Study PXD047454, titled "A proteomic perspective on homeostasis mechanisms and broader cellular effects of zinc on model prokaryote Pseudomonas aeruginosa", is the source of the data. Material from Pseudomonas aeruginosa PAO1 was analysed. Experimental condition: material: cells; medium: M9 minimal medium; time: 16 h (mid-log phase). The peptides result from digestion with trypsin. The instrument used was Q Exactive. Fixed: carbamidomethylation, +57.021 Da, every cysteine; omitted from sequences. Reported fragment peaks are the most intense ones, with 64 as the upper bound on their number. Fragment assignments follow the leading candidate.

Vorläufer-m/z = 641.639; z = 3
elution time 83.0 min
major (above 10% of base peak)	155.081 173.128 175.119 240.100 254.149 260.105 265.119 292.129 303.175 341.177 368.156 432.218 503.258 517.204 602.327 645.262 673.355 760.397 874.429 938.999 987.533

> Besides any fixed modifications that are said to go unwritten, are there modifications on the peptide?
The answer is no.

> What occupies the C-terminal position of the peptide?
The residue is arginine (R).

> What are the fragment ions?
mz,ion
175.119,y_1
260.105,b_2
292.129,internal-QY
303.175,y_2
432.218,y_3
503.258,y_4
517.204,b_4
602.327,y_5
645.262,b_5
673.355,y_6
760.397,y_7
874.429,y_8
987.533,y_9

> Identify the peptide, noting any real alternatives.
MQEQQYQLNSAVAEQR [almost certain, 99%]

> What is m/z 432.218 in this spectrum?
The ion at m/z 432.218 is y_3, corresponding to the last 3 residues (EQR), charge 1+.